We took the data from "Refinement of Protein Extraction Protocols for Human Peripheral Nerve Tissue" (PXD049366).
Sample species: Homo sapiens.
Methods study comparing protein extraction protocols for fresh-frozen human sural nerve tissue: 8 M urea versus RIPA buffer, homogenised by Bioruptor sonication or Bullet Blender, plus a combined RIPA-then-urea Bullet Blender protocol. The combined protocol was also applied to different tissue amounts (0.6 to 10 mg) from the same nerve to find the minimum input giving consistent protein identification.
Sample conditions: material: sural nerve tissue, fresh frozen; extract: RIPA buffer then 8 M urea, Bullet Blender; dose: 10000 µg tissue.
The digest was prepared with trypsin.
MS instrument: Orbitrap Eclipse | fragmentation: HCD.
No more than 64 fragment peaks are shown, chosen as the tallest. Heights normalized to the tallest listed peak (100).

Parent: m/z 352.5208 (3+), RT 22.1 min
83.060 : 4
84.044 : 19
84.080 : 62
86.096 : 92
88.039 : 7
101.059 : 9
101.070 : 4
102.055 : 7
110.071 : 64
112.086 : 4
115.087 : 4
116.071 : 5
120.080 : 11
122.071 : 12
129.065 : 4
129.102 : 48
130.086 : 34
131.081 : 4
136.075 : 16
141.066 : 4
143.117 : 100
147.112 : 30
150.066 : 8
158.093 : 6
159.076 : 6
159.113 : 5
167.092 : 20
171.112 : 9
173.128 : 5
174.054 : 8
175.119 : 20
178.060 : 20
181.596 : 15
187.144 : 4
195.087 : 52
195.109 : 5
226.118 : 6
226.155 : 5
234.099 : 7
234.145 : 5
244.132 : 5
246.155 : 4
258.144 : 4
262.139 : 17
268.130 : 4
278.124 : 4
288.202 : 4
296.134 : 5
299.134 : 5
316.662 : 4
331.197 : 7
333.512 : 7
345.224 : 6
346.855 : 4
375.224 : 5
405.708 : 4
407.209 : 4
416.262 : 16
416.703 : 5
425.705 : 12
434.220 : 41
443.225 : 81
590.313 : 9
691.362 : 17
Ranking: {"GLGHTGGTLDK": "near certain"}
Molecular formula: C44H74N14O16 | Explained intensity: 71% | Source protein: Thymidine phosphorylase (TYMP, P19971) | Location: 147-157 | Observed mass: 1054.541 Da | Order taken from the database: G3-H4, G6-T8
Interpreted peaks:
y1 147.112
y2 262.139
y3 375.224
y6 590.313
y7 691.362
y9++ 443.225
y10+++ 333.512
b2 171.112
y1-H2O 129.102
y1-NH3 130.086
y2-H2O 244.132
y5-H2O++ 258.144
y8-H2O++ 405.708
y9-H2O++ 434.220
a2 143.117
internal TG-CO 131.081
internal TG-H2O 141.066
internal TG 159.076
internal GH-CO 167.092
internal GH 195.087
internal GHT-H2O 278.124
internal GHT 296.134
K-NH3 immonium 84.080
L/I immonium 86.096
D immonium 88.039
H immonium 110.071